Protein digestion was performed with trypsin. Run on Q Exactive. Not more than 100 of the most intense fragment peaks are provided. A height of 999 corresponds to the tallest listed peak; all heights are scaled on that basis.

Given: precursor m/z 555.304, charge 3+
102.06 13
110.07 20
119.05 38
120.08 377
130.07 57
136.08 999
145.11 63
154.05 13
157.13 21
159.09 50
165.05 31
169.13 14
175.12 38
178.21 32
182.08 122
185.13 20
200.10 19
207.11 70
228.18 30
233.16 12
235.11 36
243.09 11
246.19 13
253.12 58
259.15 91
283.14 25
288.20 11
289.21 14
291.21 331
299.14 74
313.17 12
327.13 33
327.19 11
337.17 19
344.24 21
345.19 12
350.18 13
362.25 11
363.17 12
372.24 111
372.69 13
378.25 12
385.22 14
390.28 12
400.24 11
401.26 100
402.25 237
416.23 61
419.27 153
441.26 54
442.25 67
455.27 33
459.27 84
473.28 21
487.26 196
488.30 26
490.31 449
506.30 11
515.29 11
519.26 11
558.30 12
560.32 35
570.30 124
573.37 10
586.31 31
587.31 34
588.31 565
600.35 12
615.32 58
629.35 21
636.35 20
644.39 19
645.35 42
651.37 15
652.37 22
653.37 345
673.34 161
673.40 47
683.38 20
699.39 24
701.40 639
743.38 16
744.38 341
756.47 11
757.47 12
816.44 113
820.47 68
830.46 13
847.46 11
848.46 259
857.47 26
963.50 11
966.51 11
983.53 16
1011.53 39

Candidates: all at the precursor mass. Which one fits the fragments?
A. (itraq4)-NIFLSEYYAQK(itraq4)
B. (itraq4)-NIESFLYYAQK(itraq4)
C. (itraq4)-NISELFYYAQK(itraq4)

Option C, (itraq4)-NISELFYYAQK(itraq4).

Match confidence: 99%
Peak annotations: [(102.06, "Imm-E"), (120.08, "Imm-F"), (136.08, "Imm-Y"), (145.11, "cleaved tag"), (200.10, "int AQ"), (207.11, "int YA-CO"), (235.11, "int YA"), (259.15, "b1"), (291.21, "y1"), (299.14, "int YY-CO"), (327.13, "int YY"), (327.19, "y4^2+"), (344.24, "a2"), (363.17, "int YAQ"), (372.24, "b2"), (401.26, "y2-H2O"), (402.25, "y2-NH3"), (419.27, "y2"), (441.26, "b3-H2O"), (459.27, "b3"), (473.28, "y3-NH3"), (490.31, "y3"), (560.32, "a4"), (570.30, "b4-H2O"), (588.31, "b4"), (636.35, "y4-NH3"), (653.37, "y4"), (673.40, "a5"), (683.38, "b5-H2O"), (701.40, "b5"), (816.44, "y5"), (820.47, "a6"), (830.46, "b6-H2O"), (848.46, "b6"), (963.50, "y6"), (983.53, "a7"), (1011.53, "b7")]